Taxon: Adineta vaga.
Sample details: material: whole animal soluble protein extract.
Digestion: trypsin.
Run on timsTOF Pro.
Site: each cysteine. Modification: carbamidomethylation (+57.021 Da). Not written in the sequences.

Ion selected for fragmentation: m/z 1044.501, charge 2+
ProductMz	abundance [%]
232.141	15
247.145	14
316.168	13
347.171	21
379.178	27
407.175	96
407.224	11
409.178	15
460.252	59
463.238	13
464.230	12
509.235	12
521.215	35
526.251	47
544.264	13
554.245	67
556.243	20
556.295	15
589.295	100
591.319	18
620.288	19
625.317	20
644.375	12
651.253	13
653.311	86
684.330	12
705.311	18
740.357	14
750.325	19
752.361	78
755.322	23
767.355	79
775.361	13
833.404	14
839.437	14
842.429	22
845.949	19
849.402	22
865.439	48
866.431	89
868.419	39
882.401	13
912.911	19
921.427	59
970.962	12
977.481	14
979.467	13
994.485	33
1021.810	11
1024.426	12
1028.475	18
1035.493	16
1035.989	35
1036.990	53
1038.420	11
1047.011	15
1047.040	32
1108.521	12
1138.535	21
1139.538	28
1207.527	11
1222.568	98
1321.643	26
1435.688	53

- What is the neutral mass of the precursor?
  Using (m/z − 1.00728) × 2, the mass is 2086.987 Da.

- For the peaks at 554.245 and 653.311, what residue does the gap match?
  Difference 99.066, in line with valine (V) (residue mass 99.068).

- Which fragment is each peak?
  232.141 y2, 247.145 b2, 347.171 y3, 379.178 a3, 407.175 b3, 460.252 y4, 521.215 internal CFVN, 526.251 a4, 554.245 b4, 589.295 y5, 625.317 a5, 653.311 b5, 750.325 b6-NH3, 752.361 y6, 767.355 b6, 849.402 b7-NH3, 865.439 y7, 866.431 b7, 912.911 y15-NH3 2+, 921.427 y15 2+, 970.962 y16 2+, 994.485 y8, 1035.493 precursor-H2O 2+, 1035.989 precursor-NH3 2+, 1108.521 y9, 1222.568 y10, 1321.643 y11, 1435.688 y12

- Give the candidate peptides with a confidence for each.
    FVCFVNVNNELYELDGR (99%)

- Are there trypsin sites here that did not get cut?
  None were missed.

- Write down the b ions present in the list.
  b2, b3, b4, b5, b6 and b7.

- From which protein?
  Ubiquitin carboxyl-terminal hydrolase (VCS650_LOCUS4254, A0A813T0J0, Adineta steineri), residues 189 to 205; it is shared, with other genes numbering 3.